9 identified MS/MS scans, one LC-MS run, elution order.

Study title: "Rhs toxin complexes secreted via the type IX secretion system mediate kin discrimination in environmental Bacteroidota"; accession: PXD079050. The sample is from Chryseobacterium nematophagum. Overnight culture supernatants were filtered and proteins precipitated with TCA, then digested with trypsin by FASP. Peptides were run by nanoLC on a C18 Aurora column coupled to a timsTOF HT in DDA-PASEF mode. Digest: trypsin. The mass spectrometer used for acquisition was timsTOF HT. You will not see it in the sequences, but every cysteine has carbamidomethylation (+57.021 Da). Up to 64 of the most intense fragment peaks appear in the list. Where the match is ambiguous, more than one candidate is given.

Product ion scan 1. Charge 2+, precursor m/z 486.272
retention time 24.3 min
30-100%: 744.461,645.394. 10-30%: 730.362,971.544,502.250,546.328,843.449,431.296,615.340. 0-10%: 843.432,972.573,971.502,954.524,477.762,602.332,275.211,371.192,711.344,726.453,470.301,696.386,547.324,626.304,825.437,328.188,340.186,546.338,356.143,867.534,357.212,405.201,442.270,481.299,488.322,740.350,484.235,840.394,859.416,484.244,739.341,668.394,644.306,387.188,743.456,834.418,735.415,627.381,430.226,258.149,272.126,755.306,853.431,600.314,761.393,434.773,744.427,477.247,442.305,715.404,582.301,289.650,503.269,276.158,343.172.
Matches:
1) KIDIPEEK | 0.99
Mods: none; Bonds covered: 7 of 7; Species: Chryseobacterium nematophagum
Peak assignments:
y2 +EK: 276.158
y3 +E: 405.201
y4 +P: 502.250
y5 +I: 615.340
y6 +D: 730.362
y7 +I: 843.449
b3 +KID: 357.212
b4 +I: 470.301
b6 +PE: 696.386
b7 +E: 825.437
y2-H2O: 258.149
y3-H2O: 387.188
y4-H2O: 484.244
b3-NH3: 340.186
a4: 442.305
parent-NH3 2+: 477.762
parent: 971.544
Looks chimeric with: DIVVDGVKK [z=2] - y2 275.211, b3 328.188, y4 431.296, y5 546.328, y6 645.394, y7 744.461

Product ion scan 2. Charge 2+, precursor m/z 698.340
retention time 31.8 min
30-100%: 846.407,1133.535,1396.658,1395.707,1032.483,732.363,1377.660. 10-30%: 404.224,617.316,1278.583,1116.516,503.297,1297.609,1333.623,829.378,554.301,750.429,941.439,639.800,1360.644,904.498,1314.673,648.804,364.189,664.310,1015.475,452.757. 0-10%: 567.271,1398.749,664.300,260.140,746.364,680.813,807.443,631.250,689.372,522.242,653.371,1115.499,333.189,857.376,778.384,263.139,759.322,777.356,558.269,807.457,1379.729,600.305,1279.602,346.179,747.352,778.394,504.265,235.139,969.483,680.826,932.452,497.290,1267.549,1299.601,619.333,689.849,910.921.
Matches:
1) VYTWNNDVASAR | 0.99
Mods: none; Bonds covered: 8 of 11; Species: Chryseobacterium nematophagum
Peak assignments:
y3 +SAR: 333.189
y4 +A: 404.224
y5 +V: 503.297
y7 +ND: 732.363
y8 +N: 846.407
y9 +W: 1032.483
y10 +T: 1133.535
y10 2+: 567.271
y11 2+ +Y: 648.804
b2 +VY: 263.139
b3 +T: 364.189
b5 +WN: 664.310
y6-H2O: 600.305
y8-NH3: 829.378
y10-NH3: 1116.516
y10-H2O 2+: 558.269
y11-H2O: 1278.583
y11-H2O 2+: 639.800
b3-H2O: 346.179

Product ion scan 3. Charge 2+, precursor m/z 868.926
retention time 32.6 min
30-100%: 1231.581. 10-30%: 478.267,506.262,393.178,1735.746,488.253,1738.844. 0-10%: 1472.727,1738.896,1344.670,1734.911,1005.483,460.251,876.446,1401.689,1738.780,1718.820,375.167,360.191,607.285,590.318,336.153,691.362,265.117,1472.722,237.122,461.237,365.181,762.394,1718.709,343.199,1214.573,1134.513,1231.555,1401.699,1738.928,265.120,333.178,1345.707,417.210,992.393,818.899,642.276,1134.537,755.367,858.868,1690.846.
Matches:
1) TYAGIPEENATLENSK | 0.99
Mods: none; Bonds covered: 10 of 15; Species: Chryseobacterium nematophagum
Peak assignments:
y5: 590.318
y6 +T: 691.362
y7 +A: 762.394
y8 +N: 876.446
y9 +E: 1005.483
y10 +E: 1134.537
y11 +P: 1231.581
y12 +I: 1344.670
y13 +G: 1401.689
y14 +A: 1472.722
b2 +TY: 265.117
b3 +A: 336.153
b4 +G: 393.178
b5 +I: 506.262
y11-NH3: 1214.573
y11-H2O 2+: 607.285
b4-H2O: 375.167
b5-H2O: 488.253
a2: 237.122
a4: 365.181
a5: 478.267
internal PEENAT: 642.276

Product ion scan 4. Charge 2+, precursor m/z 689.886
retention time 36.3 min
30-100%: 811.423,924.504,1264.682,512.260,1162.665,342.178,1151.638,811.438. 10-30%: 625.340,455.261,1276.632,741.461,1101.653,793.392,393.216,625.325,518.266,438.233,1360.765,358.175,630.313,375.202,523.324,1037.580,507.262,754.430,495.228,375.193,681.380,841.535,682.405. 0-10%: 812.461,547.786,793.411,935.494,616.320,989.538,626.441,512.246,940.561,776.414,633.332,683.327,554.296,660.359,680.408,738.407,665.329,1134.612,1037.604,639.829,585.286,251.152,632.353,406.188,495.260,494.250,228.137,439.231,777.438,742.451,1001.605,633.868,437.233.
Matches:
1) LNNLIWIHNNK | 0.99
Mods: none; Bonds covered: 8 of 10
Peak assignments:
y3 +NNK: 375.202
y4 +H: 512.260
y5 +I: 625.340
y6 +W: 811.423
y7 +I: 924.504
y8 +L: 1037.580
y9 +N: 1151.638
y10 2+ +N: 633.332
b2 +LN: 228.137
b3 +N: 342.178
b4 +L: 455.261
b6 +IW: 754.430
y3-NH3: 358.175
y4-H2O: 494.250
y4-NH3: 495.228
y9-NH3: 1134.612
b4-NH3: 438.233
parent-NH3 2+: 681.380
internal IH: 251.152
internal WIH: 437.233

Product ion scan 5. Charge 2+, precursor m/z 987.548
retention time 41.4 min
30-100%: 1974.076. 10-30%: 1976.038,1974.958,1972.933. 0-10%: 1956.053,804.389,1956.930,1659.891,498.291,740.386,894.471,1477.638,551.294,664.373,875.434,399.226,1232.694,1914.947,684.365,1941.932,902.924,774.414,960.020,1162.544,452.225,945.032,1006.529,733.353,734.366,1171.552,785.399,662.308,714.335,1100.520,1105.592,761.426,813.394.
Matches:
1) AIELAQDKVDNIIVYNR | 0.90
Mods: none; Bonds covered: 7 of 16; Species: Chryseobacterium nematophagum
Peak assignments:
y3 +YNR: 452.225
y4 +V: 551.294
y5 +I: 664.373
y8 +DNI: 1006.529
y9 +V: 1105.592
y13 2+: 774.414
b5: 498.291

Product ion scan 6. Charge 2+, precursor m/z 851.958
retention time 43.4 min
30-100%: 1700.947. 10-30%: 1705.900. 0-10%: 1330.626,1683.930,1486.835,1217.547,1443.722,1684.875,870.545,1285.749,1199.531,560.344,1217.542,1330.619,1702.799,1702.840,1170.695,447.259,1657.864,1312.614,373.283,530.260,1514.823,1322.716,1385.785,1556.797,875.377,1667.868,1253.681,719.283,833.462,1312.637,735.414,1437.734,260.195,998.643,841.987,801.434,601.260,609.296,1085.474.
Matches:
1) TSNDSVDRDLNILLK | 0.99
Mods: none; Bonds covered: 9 of 14; Species: Chryseobacterium nematophagum
Peak assignments:
y2 +LK: 260.195
y3 +L: 373.283
y11: 1285.749
y13 +ND: 1514.823
y14 2+ +S: 801.434
b7: 719.283
b8 +R: 875.377
b11 +DLN: 1217.542
b12 +I: 1330.626
b13 +L: 1443.722
b14 +L: 1556.797
b10-H2O: 1085.474
b11-H2O: 1199.531
b12-H2O: 1312.614

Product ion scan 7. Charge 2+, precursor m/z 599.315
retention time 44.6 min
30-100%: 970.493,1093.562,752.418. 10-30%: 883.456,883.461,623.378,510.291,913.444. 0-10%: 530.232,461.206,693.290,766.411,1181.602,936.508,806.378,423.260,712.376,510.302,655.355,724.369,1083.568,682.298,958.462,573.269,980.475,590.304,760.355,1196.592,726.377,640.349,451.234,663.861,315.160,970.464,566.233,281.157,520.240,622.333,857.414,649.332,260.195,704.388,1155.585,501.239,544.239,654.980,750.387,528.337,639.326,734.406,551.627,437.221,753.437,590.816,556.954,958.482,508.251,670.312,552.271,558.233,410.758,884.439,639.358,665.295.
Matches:
1) NLSMELSYLK | 0.99
Mods: none; Bonds covered: 8 of 9
Peak assignments:
y2 +LK: 260.195
y3 +Y: 423.260
y4 +S: 510.291
y5 +L: 623.378
y6 +E: 752.418
y7 +M: 883.461
y8 +S: 970.493
y9 +L: 1083.568
b3 +NLS: 315.160
y6-H2O: 734.406
b5-NH3: 558.233
b6-H2O: 670.312
parent-H2O 2+: 590.304
internal LSME: 461.206

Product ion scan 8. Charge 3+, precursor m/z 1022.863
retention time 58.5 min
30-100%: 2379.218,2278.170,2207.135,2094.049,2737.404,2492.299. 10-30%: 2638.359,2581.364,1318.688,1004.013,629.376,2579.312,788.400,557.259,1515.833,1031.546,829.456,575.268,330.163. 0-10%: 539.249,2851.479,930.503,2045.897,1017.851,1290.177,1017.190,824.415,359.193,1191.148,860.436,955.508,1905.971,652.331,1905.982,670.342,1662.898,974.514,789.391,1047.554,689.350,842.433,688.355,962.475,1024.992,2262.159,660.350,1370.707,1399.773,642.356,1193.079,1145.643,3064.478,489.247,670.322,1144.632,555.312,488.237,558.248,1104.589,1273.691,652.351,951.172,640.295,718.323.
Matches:
1) TDLTGSITALSTEDFNKGAITTAEGLINGR | 0.99
Mods: none; Bonds covered: 15 of 29
Peak assignments:
y6: 629.376
y8 +AE: 829.456
y9 +T: 930.503
y10 +T: 1031.546
y11 +I: 1144.632
y18: 1905.971
y19 2+ +T: 1004.013
y20 +S: 2094.049
y21 +L: 2207.135
y22 +A: 2278.170
y23 +T: 2379.218
y24 +I: 2492.299
y25 +S: 2579.312
y25 2+: 1290.177
y26 2+ +G: 1318.688
y27 +T: 2737.404
b3 +TDL: 330.163
b5 +TG: 488.237
b6 +S: 575.268
b7 +I: 688.355
b8 +T: 789.391
b9 +A: 860.436
b6-H2O: 557.259
b7-H2O: 670.342
b9-H2O: 842.433
b10-H2O: 955.508
parent-NH3 3+: 1017.190
internal LTGS: 359.193
y11 isotope: 1145.643

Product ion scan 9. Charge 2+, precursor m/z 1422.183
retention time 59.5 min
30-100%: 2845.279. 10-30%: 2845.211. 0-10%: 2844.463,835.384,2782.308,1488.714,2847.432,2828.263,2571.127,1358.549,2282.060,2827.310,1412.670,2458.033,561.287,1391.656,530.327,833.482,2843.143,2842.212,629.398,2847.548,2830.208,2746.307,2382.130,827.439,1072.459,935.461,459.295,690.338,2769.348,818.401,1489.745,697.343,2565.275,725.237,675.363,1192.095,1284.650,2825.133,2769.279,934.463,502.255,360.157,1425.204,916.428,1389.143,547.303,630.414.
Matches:
1) DYLAVQQNPSENDLYEMGFVAAQLK | 0.90
Mods: none; Bonds covered: 8 of 24; Species: Chryseobacterium nematophagum
Peak assignments:
y4: 459.295
y5 +A: 530.327
y6 +V: 629.398
y8 +GF: 833.482
y20: 2282.060
y23 +LAV: 2565.275
b6: 690.338
b7 +Q: 818.401